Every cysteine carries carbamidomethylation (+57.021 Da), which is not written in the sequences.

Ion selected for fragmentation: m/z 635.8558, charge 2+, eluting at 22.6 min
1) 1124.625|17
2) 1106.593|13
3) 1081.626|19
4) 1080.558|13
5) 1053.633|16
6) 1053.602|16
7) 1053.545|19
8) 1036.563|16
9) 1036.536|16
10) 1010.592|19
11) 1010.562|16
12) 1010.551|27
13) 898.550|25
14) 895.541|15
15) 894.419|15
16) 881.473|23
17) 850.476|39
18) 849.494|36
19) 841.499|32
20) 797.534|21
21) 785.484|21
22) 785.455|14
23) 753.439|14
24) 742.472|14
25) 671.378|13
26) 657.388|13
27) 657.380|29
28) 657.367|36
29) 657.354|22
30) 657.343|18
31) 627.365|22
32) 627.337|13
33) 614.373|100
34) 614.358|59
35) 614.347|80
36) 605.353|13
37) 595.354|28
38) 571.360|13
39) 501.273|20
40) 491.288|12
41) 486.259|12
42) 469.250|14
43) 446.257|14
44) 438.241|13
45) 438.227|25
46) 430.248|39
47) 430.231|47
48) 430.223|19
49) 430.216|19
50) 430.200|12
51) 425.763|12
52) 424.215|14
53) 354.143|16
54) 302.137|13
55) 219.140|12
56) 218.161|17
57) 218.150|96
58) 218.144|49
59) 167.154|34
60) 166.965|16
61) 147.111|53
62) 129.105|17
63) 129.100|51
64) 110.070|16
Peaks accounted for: 147.111 (y1) | 218.150 (y2) | 430.231 (y4) | 501.273 (y5) | 657.354 (y7) | 785.455 (y8) | 898.550 (y9) | 486.259 (b5) | 614.358 (b6) | 671.378 (b7) | 841.499 (b9) | 1124.625 (b12) | 753.439 (b8-NH3) | 1036.536 (b11-NH3) | 1106.593 (b12-H2O) | 627.337 (precursor-NH3(2+))
Top candidate: (carb)-SGGKLKGVAPDAK
Conf.: 0.75
Not ruled out: none of these (confidence 0.25)
Observed mass: 1269.697 Da

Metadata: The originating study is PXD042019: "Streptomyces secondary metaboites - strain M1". Taxon: Streptomyces globisporus. The sample: strain: M1 (rhizosphere isolate); material: mycelium (intracellular proteins); time: 3 days; extract: tryptic/Lys-C peptides of TCA-precipitated protein. Enzyme used for proteolysis: trypsin. MS/MS acquired on TripleTOF 5600.